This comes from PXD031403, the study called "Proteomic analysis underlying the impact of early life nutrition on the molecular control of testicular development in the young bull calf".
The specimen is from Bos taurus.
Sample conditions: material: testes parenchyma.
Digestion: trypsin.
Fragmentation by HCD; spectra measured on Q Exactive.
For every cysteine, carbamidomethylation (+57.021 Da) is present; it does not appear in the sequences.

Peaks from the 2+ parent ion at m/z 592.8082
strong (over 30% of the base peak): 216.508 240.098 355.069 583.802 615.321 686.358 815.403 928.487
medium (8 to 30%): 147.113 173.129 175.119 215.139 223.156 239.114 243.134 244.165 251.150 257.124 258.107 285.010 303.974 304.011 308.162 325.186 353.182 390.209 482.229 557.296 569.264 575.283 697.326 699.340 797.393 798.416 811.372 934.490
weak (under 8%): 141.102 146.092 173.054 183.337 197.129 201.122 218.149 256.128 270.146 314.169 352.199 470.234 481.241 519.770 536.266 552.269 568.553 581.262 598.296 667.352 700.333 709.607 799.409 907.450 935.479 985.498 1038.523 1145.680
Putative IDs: {"QQLEAPQSQR": "high"}
Monoisotopic mass: 1183.5945 Da
Precursor error: +6.2 ppm
Bond coverage: 7 of 9
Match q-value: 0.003
Source protein: SYNC protein (SYNC, A8E4L9)
Position in protein: 302-311
Species: Bos taurus
Order taken from the database: S8-Q9
Peak labels: 175.119 -> y1; 215.139 -> int LE-CO; 239.114 -> b2-H2O; 240.098 -> b2-NH3; 243.134 -> int LE; 257.124 -> b2; 308.162 -> y5++; 314.169 -> int LEA; 352.199 -> b3-H2O; 353.182 -> b3-NH3; 390.209 -> y3; 481.241 -> b4-H2O; 482.229 -> b4-NH3; 519.770 -> y9-H2O++; 552.269 -> b5-H2O; 583.802 -> precursor-H2O++; 598.296 -> y5-NH3; 615.321 -> y5; 667.352 -> b6; 686.358 -> y6; 797.393 -> y7-H2O; 815.403 -> y7; 928.487 -> y8; 1038.523 -> y9-H2O